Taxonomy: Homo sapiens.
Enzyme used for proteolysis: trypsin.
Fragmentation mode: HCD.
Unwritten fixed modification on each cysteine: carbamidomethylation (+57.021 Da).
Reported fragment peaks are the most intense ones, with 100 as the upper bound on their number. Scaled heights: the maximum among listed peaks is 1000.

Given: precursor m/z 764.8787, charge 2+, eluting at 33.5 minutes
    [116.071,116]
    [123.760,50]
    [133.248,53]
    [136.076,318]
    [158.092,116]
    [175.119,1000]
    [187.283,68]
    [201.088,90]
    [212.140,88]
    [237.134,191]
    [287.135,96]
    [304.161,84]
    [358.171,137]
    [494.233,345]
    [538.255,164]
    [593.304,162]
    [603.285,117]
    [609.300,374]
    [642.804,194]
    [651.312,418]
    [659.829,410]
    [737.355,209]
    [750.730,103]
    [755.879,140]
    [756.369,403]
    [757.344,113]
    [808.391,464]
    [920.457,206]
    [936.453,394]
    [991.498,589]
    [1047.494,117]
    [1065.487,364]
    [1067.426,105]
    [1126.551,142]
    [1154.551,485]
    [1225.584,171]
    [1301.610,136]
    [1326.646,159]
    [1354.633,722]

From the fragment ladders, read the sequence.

A precursor at m/z 764.8787 with charge 2+ means a neutral mass of 1527.743 Da.

y ladder (C-terminus first), start = water + proton (19.018):
y1 175.119: +156.101 = R
y2 304.161: +129.042 = E
y4 538.255: +234.094 = maybe A + Y, or F + S, or H + P; order not shown
y5 609.300: +71.045 = A
y6 737.355: +128.055 = Q
y7 808.391: +71.036 = A
y8 936.453: +128.062 = Q
y9 1065.487: +129.034 = E
Remaining mass between the last y ion and MH+: 463.26 = a gap of unknown composition

In the b series, reading runs from the N-terminus and begins at a proton (1.007):
b? 593.304: +592.297 = a gap of unknown composition
b? 920.457: +327.153 = a gap of unknown composition
b? 991.498: +71.041 = A
b? 1154.551: +163.053 = Y
b? 1225.584: +71.033 = A
b? 1354.633: +129.049 = E
Difference between MH+ less water and the last b ion: 156.11 = R

The steps fix <gap 463.26>EQAQAYAER, where a mass stands for residues that they leave open.

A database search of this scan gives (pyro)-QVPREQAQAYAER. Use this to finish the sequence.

Gap 463.26 -> (pyro)-QVPR (463.254)
Total: 1527.743 Da calculated, 1527.743 Da from the precursor.

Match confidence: firm, 99%
Peak labels:
| m/z | ion |
|---|---|
| 136.08 | imm Y |
| 158.09 | y1-NH3 |
| 175.12 | y1 |
| 201.09 | internal AE |
| 287.14 | y2-NH3 |
| 304.16 | y2 |
| 358.17 | y3-NH3 |
| 538.26 | y4 |
| 593.30 | b5 |
| 609.30 | y5 |
| 651.31 | y11-NH3++ |
| 659.83 | y11++ |
| 737.36 | y6 |
| 755.88 | precursor-H2O++ |
| 756.37 | precursor-NH3++ |
| 808.39 | y7 |
| 920.46 | b8 |
| 936.45 | y8 |
| 991.50 | b9 |
| 1047.49 | y9-H2O |
| 1065.49 | y9 |
| 1154.55 | b10 |
| 1225.58 | b11 |
| 1301.61 | y11-NH3 |
| 1326.65 | a12 |
| 1354.63 | b12 |